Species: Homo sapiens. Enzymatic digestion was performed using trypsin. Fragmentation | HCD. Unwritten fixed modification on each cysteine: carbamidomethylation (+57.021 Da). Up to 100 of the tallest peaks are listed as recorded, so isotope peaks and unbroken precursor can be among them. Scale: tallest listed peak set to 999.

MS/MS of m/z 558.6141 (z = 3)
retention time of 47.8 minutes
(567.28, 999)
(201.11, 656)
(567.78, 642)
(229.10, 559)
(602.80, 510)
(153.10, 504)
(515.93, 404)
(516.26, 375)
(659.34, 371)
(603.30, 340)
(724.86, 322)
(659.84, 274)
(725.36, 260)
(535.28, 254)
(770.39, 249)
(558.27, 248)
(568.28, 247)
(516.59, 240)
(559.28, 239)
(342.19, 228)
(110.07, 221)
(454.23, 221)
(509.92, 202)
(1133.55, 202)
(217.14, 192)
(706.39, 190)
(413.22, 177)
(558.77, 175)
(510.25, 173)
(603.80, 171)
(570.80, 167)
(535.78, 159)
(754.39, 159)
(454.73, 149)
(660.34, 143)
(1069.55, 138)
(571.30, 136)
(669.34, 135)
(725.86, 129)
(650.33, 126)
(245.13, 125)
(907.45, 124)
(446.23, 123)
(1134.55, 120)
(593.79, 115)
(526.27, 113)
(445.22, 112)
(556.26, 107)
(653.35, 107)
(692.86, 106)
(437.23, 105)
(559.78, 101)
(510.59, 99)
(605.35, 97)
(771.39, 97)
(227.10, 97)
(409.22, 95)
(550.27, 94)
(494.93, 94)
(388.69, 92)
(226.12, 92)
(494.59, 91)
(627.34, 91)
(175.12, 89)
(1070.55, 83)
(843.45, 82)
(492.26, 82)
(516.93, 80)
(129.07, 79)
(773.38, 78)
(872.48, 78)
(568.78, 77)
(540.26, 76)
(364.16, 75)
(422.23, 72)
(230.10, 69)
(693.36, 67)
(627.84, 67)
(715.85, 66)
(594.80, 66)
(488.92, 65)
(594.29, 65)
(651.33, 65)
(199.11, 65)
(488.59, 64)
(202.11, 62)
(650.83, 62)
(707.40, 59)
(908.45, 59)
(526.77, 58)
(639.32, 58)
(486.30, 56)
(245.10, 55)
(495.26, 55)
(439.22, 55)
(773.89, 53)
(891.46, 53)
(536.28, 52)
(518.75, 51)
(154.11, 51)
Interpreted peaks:
| m/z | ion |
|---|---|
| 175.12 | y1 +R |
| 409.22 | y3 +SF |
| 556.26 | y4 +M(ox) |
| 669.34 | y5 +L |
| 770.39 | y6 +T |
| 907.45 | y7 +H |
| 454.23 | y7(2+) |
| 518.75 | y8(2+) +E |
| 1133.55 | y9 +P |
| 567.28 | y9(2+) |
| 602.80 | y10(2+) +A |
| 659.34 | y11(2+) +L |
| 724.86 | y12(2+) +M |
| 773.38 | y13(2+) +P |
| 515.93 | y13(3+) |
| 129.07 | b2 +GA |
| 226.12 | b3 +P |
| 492.26 | y4-64 |
| 605.35 | y5-64 |
| 706.39 | y6-64 |
| 843.45 | y7-64 |
| 422.23 | y7-64(2+) |
| 445.22 | y7-18(2+) |
| 1069.55 | y9-64 |
| 535.28 | y9-64(2+) |
| 570.80 | y10-64(2+) |
| 593.79 | y10-18(2+) |
| 627.34 | y11-64(2+) |
| 650.33 | y11-18(2+) |
| 692.86 | y12-64(2+) |
| 715.85 | y12-18(2+) |
| 342.19 | int(PML) |
| 364.16 | int(PEH) |
| 413.22 | int(APML) |
| 639.32 | int(PMLAPE) |
| 110.07 | immonium H |
| 454.73 | y7(2+)+i |
| 516.26 | y13(3+)+i |
| 516.59 | y13(3+)+2i |
| 516.93 | y13(3+)+3i |
| 535.78 | y9-64(2+)+i |
| 536.28 | y9-64(2+)+2i |
| 567.78 | y9(2+)+i |
| 568.28 | y9(2+)+2i |
| 568.78 | y9(2+)+3i |
| 571.30 | y10-64(2+)+i |
| 594.29 | y10-18(2+)+i |
| 594.80 | y10-18(2+)+2i |
| 603.30 | y10(2+)+i |
| 603.80 | y10(2+)+2i |
| 627.84 | y11-64(2+)+i |
| 650.83 | y11-18(2+)+i |
| 651.33 | y11-18(2+)+2i |
| 659.84 | y11(2+)+i |
| 660.34 | y11(2+)+2i |
| 693.36 | y12-64(2+)+i |
| 707.40 | y6-64+i |
| 725.36 | y12(2+)+i |
| 725.86 | y12(2+)+2i |
| 771.39 | y6+i |
| 773.89 | y13(2+)+i |
| 908.45 | y7+i |
| 1070.55 | y9-64+i |
| 1134.55 | y9+i |
Hits:
  GAPMLAPEHTLM(ox)SFR, 99%
Modifications: oxidation on M12 | Elemental formula: C73H116N20O21S2 | Error: +8.3 ppm | Bonds covered: 12 of 14 | From protein: Glycerophosphodiester phosphodiesterase domain-containing protein 5 (GDPD5, Q8WTR4) | Order taken from the database: G1-A2, S13-F14